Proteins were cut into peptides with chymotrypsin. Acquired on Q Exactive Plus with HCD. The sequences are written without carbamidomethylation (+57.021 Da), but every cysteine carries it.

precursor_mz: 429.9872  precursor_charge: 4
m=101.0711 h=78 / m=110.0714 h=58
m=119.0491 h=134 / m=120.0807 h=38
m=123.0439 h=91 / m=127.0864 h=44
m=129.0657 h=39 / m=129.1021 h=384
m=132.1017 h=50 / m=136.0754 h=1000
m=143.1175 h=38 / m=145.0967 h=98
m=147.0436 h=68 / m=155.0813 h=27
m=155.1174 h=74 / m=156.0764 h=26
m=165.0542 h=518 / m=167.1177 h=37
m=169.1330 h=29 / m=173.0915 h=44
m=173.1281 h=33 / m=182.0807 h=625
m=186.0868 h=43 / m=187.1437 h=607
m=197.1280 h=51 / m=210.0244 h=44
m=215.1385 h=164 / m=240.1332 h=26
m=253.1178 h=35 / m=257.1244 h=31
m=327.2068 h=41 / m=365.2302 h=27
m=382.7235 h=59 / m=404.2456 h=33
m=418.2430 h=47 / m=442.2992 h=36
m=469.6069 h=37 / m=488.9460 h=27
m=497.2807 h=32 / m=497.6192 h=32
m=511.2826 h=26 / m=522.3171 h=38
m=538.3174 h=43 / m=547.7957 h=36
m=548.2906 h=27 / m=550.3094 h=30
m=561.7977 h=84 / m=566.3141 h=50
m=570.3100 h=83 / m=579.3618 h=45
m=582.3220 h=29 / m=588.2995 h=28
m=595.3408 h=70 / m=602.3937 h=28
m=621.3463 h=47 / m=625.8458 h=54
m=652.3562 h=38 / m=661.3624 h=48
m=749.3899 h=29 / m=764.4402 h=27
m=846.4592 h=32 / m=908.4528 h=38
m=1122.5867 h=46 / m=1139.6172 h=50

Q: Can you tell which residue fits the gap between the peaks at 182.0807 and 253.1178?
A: It works out to 71.0371, which fits alanine (A) (residue mass 71.0371).

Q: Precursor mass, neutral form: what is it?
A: It comes to 1715.920 Da, via (m/z − 1.00728) × 4.

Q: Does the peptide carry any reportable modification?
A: No modification to report.

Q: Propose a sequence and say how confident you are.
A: TLKVHGQATGEKLTAY
Posterior probability: 0.99

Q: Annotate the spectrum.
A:
mz,ion
101.0711,Imm-Q
110.0714,Imm-H
136.0754,Imm-Y
145.0967,internal AT-CO
155.0813,internal AT-H2O
173.0915,internal AT
182.0807,y1
186.0868,internal GQ
187.1437,a2
197.1280,b2-H2O
215.1385,b2
253.1178,y2
257.1244,internal GQA
365.2302,internal KVH
382.7235,b7(2+)
418.2430,b8(2+)
442.2992,b4
488.9460,b14(3+)
497.2807,b10(2+)
561.7977,b11(2+)
579.3618,b5
595.3408,y5
625.8458,b12(2+)
764.4402,b7
1122.5867,b11